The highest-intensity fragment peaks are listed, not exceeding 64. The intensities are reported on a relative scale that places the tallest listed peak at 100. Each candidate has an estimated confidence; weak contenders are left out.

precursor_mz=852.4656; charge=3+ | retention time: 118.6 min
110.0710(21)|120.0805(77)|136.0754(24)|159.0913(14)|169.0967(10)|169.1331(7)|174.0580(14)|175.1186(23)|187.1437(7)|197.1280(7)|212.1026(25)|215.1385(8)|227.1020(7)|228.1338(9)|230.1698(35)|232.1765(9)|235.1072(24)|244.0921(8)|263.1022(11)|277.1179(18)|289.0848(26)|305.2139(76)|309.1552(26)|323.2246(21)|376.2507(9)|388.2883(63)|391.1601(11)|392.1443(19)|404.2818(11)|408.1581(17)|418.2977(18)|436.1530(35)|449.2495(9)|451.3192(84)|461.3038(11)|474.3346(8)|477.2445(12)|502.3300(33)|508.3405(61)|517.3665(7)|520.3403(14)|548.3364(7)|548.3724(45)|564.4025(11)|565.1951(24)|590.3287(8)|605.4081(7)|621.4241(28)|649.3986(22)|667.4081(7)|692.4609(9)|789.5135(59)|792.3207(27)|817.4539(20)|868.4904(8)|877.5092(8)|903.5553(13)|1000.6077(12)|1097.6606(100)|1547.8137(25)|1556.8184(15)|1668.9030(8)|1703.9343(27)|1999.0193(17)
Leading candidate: (+42.01)-MDFENLFSK(+304.21)PPNPALGK(+304.21)
How sure: 99%
Other contenders: n/a
Modified residues: acetylation on the N-terminus, a TMTpro tag on K9 and a TMTpro tag on K17 | Chemical formula: C105[13C]14H185N23[15N]4O32S | Precursor mass error: -0.0 ppm | Intensity explained: 64% | Protein's organism: Mus musculus | Order taken from the database: N5-L6, F7-K9
Interpreted peaks:
1097.6606 y8
451.3192 y1
120.0805 imm F
305.2139 intact tag
508.3405 y2
789.5135 y5
436.1530 b3
502.3300 internal SK(+304.21)-H2O
621.4241 y3
792.3207 b6
289.0848 b2
309.1552 internal PPN
212.1026 internal PN
565.1951 b4
235.1072 internal FS
649.3986 internal FSK(+304.21)-H2O
392.1443 internal DFE
277.1179 internal FE
408.1581 a3
520.3403 internal SK(+304.21)
174.0580 b1
903.5553 y6
477.2445 internal PPNPA
1000.6077 y7
263.1022 internal DF
391.1601 internal FEN
169.0967 internal PA
228.1338 internal NL
692.4609 y4
590.3287 internal PPNPAL
244.0921 internal EN
667.4081 internal FSK(+304.21)

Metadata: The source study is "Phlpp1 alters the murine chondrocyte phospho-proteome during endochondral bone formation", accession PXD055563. This sample is of Mus musculus origin. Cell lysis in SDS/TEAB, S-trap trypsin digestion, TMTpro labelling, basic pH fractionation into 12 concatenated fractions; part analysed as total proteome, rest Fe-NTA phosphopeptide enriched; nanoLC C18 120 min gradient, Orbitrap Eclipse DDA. The sample: material: chondrocytes; extract: total protein (unenriched); fraction: 01. Proteolysis: trypsin.